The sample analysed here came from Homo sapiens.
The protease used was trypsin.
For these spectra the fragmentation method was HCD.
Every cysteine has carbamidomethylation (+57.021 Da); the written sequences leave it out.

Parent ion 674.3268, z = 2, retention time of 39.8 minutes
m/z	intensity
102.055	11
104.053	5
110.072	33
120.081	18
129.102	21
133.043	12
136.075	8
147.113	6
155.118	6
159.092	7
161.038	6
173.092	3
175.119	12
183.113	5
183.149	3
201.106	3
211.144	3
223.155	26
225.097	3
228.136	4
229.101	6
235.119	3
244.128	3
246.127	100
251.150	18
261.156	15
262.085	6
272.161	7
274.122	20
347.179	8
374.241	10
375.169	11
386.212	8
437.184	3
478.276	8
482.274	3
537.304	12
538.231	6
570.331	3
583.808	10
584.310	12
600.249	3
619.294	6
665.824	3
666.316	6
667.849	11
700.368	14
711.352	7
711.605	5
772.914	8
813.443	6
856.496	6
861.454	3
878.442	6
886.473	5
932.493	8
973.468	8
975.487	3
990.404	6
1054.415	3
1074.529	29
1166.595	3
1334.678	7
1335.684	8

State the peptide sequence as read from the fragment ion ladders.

The precursor sits at m/z 674.3268 with charge 2+, so the neutral mass is 1346.639 Da.

y series, read from the C-terminus, beginning at water plus a proton (19.018):
y1 147.113: +128.095 = K
y2 261.156: +114.043 = N
y3 374.241: +113.085 = L/I
y4 537.304: +163.063 = Y
y5 700.368: +163.064 = Y
y6 813.443: +113.075 = L/I
y8 1074.529: +261.086 = perhaps C(+57.02) + T, or M(+15.99) + N (order unknown)
Going from the last y ion to the whole peptide (MH+): 273.12 = perhaps C(+57.02) + L/I, or S + W (order unknown)

b ladder from the N-terminus, baseline proton = 1.007:
b2 274.122: +273.115 = perhaps C(+57.02) + L/I, or S + W (order unknown)
b3 375.169: +101.047 = T

From b 375.169, y 813.443 and the neutral mass: 160.04 = C(+57.02)

These steps get as far as [273.115]TCLYYLNK, leaving the gaps open. L stands for leucine or isoleucine, which have the same mass.

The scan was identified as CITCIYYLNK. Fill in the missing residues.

273.115 Da is C[+57.0215]I, whose residues add up to 273.115.
Whole peptide: calculated 1346.636 Da, measured 1346.639.

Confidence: 99%
Explained peaks:
147.113  y1
261.156  y2
374.241  y3
537.304  y4
700.368  y5
813.443  y6
1074.529  y8
274.122  b2
375.169  b3
129.102  y1-H2O
244.128  y2-NH3
133.043  a1
246.127  a2
347.179  a3
228.136  int(LN)
262.085  int(TC)
437.184  int(CIY)
538.231  int(TCIY)
600.249  int(CIYY)
136.075  Imm-Y